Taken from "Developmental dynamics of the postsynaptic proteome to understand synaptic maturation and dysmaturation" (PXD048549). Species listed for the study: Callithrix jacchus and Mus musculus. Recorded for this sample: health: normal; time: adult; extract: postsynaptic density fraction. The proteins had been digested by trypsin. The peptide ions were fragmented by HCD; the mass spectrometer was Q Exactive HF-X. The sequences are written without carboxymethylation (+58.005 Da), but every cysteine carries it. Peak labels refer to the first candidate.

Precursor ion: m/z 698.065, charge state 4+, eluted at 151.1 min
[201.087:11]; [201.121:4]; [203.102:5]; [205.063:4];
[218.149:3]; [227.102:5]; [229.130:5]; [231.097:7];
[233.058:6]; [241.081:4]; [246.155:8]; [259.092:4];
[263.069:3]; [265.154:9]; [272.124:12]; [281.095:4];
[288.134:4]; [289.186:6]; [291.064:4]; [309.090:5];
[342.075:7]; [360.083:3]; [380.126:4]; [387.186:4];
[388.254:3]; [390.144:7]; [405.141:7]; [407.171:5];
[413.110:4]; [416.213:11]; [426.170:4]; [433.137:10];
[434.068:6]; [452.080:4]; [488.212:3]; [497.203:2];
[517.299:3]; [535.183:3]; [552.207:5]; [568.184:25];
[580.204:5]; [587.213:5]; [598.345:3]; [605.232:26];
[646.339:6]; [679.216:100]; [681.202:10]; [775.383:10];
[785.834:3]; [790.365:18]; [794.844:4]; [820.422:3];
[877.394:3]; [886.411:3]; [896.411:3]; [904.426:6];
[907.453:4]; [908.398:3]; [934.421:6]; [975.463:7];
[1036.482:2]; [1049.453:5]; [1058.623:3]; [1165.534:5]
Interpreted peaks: 218.149 is y2 +AK, 289.186 is y3 +A, 388.254 is y4 +V, 517.299 is y5 +E, 646.339 is y6 +E, 775.383 is y7 +E, 904.426 is y8 +E, 975.463 is y9 +A, 794.844 is b13(2+), 886.411 is y8-H2O, 785.834 is b13-H2O(2+), 201.121 is a2
Proposed peptides:
1. EVKEEEAEEKEEEPEAEEEEVAAK (confidence 90%)
Formula: C115H181N27O53
Intensity explained: 12%
Bond coverage: 9 of 23
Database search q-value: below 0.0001
Protein match: Neurofilament medium polypeptide (NEFM, A0A8I3WVA2)
Species: Callithrix jacchus
Measured neutral mass: 2788.231 Da
Residues whose order the peaks leave open: E1-E13, P14-E15, A23-K24
Probably co-isolated: LSFDGSPASSTDGR [z=2] - 790.365 is y8, 877.394 is y9, 934.421 is y10, 1049.453 is y11